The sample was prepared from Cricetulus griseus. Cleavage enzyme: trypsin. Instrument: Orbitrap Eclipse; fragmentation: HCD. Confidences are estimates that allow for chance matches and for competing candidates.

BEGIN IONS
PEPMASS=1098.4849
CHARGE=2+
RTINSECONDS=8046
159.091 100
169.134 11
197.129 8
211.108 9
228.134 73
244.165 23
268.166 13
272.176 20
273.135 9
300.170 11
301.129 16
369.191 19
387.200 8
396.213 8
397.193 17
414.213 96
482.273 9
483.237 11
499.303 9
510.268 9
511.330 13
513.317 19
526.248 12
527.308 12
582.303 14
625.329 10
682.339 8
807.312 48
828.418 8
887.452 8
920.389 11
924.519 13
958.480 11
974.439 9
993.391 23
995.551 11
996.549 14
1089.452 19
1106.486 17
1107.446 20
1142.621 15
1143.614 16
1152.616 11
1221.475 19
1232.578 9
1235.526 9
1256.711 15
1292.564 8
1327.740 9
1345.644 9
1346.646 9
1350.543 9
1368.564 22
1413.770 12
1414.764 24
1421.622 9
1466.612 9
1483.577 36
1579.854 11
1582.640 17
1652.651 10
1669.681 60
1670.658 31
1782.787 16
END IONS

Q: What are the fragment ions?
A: 807.312 y6; 993.391 y7; 1107.446 y8; 1221.475 y9; 1368.564 y10; 1483.577 y11; 1582.640 y12; 1669.681 y13; 1782.787 y14; 228.134 b2; 414.213 b3; 527.308 b4; 828.418 b7; 974.439 b15^2+; 1350.543 y10-H2O; 1652.651 y13-NH3; 211.108 b2-NH3; 397.193 b3-NH3; 510.268 b4-NH3; 958.480 b8-NH3; 499.303 a4; 272.176 int WL-CO; 273.135 int NW-CO; 300.170 int WL; 301.129 int NW; 369.191 int WLS-H2O; 387.200 int WLS; 159.091 immonium W

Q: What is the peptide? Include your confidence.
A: {"LNWLSVDFNNWKDWEDD": "99%"}

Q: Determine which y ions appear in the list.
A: y6, y7, y8, y9, y10, y11, y12, y13 and y14.

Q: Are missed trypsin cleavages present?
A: 1: after K12.